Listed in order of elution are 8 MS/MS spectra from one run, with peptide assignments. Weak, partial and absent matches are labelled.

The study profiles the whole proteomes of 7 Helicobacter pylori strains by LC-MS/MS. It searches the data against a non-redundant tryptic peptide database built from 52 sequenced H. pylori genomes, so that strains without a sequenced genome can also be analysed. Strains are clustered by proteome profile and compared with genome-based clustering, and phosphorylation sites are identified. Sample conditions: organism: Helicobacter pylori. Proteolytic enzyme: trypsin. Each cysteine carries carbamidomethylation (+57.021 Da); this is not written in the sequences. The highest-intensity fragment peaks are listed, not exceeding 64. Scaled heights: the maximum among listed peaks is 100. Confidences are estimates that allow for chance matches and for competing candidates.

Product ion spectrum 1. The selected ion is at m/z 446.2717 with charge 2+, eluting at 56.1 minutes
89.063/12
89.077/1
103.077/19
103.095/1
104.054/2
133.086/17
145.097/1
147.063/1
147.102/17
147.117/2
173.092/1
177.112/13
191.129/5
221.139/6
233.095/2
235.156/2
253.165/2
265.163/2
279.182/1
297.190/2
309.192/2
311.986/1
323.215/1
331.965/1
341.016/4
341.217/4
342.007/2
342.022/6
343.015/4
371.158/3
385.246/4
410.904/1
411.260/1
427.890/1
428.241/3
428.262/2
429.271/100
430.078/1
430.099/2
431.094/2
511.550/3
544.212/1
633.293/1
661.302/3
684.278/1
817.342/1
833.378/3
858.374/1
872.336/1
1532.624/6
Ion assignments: none made
ID: unknown

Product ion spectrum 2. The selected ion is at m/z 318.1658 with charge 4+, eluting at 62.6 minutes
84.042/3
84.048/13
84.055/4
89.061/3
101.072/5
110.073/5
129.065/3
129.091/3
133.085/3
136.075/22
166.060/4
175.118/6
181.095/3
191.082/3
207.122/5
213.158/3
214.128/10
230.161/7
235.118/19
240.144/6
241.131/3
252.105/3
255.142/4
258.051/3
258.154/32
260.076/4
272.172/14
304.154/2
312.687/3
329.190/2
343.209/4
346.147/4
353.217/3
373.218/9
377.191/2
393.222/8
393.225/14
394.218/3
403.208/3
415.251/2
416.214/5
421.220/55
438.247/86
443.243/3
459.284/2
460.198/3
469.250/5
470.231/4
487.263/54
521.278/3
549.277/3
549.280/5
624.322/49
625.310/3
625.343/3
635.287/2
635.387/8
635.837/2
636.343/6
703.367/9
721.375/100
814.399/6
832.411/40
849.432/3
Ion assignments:
y1: 175.118
y2: 272.172
y3: 373.218
y4: 487.263
y5: 624.322
y6: 721.375
y6^3: 241.131
y7: 849.432
b2: 258.154
b3: 421.220
b4: 549.277
y2-17: 255.142
y4-18: 469.250
y4-17: 470.231
y5-17^2: 304.154
y6-18: 703.367
y7-17: 832.411
y7-18^2: 416.214
b2-18: 240.144
b3-18: 403.208
a2: 230.161
a3: 393.225
internal PH: 235.118
immonium Q: 101.072
immonium H: 110.073
immonium Y: 136.075
ID: RTYQPHNTPR
Estimated probability: 99%
Modified residues: none
Order not shown by the fragments: R1-T2

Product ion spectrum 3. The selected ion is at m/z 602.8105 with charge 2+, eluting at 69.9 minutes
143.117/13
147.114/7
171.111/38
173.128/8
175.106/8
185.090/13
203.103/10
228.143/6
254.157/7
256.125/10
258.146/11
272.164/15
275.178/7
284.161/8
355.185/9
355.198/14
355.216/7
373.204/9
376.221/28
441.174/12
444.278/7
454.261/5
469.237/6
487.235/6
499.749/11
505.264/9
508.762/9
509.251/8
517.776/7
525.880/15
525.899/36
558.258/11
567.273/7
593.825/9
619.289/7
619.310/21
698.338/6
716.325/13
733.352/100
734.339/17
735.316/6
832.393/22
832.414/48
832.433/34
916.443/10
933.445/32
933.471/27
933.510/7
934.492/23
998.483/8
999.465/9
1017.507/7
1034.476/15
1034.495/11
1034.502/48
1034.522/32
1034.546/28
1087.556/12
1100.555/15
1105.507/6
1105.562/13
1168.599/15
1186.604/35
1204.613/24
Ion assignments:
y1: 147.114
y2: 275.178
y3: 376.221
y4: 505.264
y5: 619.310
y6: 733.352
y7: 832.414
y8: 933.471
y9: 1034.502
y10: 1105.562
b2: 171.111
b3: 272.164
b4: 373.204
y2-17: 258.146
y6-17: 716.325
y8-17: 916.443
y9-17: 1017.507
y9-18^2: 508.762
y9-17^2: 509.251
y10-18: 1087.556
b4-18: 355.198
b5-18: 454.261
a2: 143.117
internal TT: 203.103
ID: VATTVNNETQK
Estimated probability: 90%
Could also be: AVTTVNNETQK, probability 5%
Modified residues: none
Order not shown by the fragments: none

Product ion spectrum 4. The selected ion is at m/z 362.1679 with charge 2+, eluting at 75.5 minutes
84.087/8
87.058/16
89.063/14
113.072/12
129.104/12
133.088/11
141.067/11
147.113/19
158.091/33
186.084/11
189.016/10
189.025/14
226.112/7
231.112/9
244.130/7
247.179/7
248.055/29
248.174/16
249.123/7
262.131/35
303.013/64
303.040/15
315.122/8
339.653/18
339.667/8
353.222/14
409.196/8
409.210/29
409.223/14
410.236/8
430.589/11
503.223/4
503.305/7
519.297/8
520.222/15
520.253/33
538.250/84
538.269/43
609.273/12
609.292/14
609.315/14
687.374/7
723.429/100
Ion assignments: none made
ID: not identified

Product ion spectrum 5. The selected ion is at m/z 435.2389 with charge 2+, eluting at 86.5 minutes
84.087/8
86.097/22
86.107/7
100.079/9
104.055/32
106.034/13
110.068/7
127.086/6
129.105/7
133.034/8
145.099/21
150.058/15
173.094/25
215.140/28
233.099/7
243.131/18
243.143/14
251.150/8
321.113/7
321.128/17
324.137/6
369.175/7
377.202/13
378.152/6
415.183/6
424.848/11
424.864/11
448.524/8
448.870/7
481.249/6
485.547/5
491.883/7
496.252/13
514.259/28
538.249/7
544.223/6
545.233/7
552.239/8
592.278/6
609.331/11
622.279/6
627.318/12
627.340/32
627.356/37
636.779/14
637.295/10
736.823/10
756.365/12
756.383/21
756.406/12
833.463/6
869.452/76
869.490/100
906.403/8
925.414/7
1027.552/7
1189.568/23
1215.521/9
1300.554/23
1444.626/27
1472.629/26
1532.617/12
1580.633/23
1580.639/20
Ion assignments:
y3: 377.202
y4: 514.259
y5: 627.340
y6: 756.383
b2: 243.131
y4-18: 496.252
y5-18: 609.331
a2: 215.140
immonium L/I: 86.097
immonium H: 110.068
ID: LEIHTEK
Estimated probability: 70%

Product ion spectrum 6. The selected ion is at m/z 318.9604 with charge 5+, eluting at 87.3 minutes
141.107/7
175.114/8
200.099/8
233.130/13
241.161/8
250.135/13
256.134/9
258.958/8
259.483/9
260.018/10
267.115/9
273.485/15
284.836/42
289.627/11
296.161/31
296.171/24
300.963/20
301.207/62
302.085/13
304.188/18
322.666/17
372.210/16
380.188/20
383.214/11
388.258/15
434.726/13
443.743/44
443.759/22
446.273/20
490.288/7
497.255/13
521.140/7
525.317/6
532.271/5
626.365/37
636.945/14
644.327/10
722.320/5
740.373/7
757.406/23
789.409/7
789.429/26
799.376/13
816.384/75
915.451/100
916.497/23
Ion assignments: none made
ID: no reliable match

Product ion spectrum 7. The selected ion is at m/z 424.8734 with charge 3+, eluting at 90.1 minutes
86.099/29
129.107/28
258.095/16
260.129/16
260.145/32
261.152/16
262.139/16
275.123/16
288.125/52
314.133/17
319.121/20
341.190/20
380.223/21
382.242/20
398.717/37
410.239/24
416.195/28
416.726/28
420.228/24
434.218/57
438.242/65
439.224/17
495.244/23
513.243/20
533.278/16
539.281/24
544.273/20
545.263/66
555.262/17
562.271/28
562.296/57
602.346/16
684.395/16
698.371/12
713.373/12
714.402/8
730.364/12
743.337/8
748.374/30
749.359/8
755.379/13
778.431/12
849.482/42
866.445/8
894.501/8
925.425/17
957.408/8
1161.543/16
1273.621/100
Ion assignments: none made
ID: none found

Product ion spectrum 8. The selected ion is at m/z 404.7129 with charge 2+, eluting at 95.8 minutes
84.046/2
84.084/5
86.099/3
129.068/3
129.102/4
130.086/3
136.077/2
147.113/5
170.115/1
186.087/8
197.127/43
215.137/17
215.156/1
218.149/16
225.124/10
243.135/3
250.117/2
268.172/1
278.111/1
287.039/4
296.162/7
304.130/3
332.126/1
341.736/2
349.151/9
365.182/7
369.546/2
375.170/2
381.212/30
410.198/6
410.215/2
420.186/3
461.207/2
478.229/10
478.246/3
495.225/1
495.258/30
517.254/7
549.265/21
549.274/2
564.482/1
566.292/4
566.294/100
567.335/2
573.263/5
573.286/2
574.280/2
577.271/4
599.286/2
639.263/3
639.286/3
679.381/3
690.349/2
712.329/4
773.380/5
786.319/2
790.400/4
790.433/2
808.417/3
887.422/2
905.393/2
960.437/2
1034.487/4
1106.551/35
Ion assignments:
y1: 147.113
y2: 218.149
y3: 381.212
y4: 495.258
y5: 566.294
y6: 679.381
b2: 243.135
y1-18: 129.102
y1-17: 130.086
y4-17: 478.229
y5-17: 549.265
b2-18: 225.124
b3-18: 296.162
b4-18: 410.198
b5-18: 573.263
a2: 215.137
precursor: 808.417
internal AN: 186.087
internal ANY: 349.151
internal ANYA: 420.186
immonium L/I: 86.099
immonium Y: 136.077
ID: EIANYAK
Estimated probability: 98%
Modified residues: none
Order not shown by the fragments: none